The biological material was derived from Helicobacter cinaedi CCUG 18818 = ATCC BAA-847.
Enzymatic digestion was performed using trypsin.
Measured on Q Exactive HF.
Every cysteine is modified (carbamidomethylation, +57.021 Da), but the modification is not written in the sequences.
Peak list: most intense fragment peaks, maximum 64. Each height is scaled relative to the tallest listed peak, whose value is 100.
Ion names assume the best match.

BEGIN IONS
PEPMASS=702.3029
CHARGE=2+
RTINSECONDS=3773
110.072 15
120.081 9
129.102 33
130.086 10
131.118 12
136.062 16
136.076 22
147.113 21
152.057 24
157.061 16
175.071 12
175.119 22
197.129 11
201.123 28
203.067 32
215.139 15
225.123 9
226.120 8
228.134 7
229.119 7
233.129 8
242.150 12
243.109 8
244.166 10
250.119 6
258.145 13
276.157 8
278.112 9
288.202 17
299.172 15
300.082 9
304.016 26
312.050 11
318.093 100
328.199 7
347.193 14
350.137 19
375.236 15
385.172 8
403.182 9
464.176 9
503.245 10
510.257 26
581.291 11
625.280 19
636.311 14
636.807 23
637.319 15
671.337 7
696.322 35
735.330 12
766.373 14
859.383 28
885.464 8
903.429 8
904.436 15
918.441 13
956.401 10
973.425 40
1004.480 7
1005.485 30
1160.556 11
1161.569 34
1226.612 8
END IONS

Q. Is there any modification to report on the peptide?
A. Yep: deamidation on N2.

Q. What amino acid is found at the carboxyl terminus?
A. Lysine, i.e. K.

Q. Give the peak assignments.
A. y1 147.11 | y2 276.16 | y3 347.19 | y4 510.26 | y5 625.28 | y6 696.32 | y7 859.38 | y8 973.43 | b2 203.07 | b3 318.09 | y1-H2O 129.10 | y1-NH3 130.09 | y2-H2O 258.15 | y8-NH3 956.40 | b3-H2O 300.08 | a2 175.07 | internal YAD 350.14 | internal NYAD 464.18 | imm. Y 136.08

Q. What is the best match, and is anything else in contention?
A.
  SN(deam)DINYADYAEK, 98%

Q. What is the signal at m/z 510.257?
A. The peak at m/z 510.257 is the ion y4, which here means the last 4 residues (YAEK), charge 1+.

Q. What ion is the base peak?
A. For m/z 318.093, the assignment is b3: the first 3 residues (SND), charge 1+.